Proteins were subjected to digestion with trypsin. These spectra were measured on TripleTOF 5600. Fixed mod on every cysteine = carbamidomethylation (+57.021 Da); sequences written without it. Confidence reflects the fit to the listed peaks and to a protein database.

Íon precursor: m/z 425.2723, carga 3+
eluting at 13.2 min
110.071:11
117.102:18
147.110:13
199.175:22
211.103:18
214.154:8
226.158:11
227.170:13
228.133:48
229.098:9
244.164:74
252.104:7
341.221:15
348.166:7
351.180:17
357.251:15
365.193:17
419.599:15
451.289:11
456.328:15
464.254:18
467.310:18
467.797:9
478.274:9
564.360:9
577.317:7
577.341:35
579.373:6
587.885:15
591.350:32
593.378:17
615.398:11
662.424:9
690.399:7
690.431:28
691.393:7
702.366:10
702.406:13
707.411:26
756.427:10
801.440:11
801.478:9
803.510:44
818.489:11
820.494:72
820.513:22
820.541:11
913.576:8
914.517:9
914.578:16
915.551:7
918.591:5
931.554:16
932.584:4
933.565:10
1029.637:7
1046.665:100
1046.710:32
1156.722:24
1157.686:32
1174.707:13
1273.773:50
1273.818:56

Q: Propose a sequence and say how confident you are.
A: VQLILNHVIPK
Conf.: confident, 99%
Other possibilities: -

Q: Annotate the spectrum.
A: 110.071 (imm. H); 147.110 (y1); 226.158 (y2-18); 228.133 (b2); 244.164 (y2); 341.221 (b3); 351.180 (internal NHV); 357.251 (y3); 365.193 (internal LNH); 419.599 (precursor-17^3); 564.360 (b10^2); 593.378 (y5); 690.399 (y6-17); 707.411 (y6); 818.489 (b7); 820.513 (y7); 1029.637 (y9-17); 1046.665 (y9); 1157.686 (y10-17)

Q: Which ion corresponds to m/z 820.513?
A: The signal at m/z 820.513 is annotated y7: the last 7 residues (LNHVIPK), charge 1+.

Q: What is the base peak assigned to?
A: The ion y9 accounts for m/z 1046.665: the last 9 residues (LILNHVIPK), charge 1+.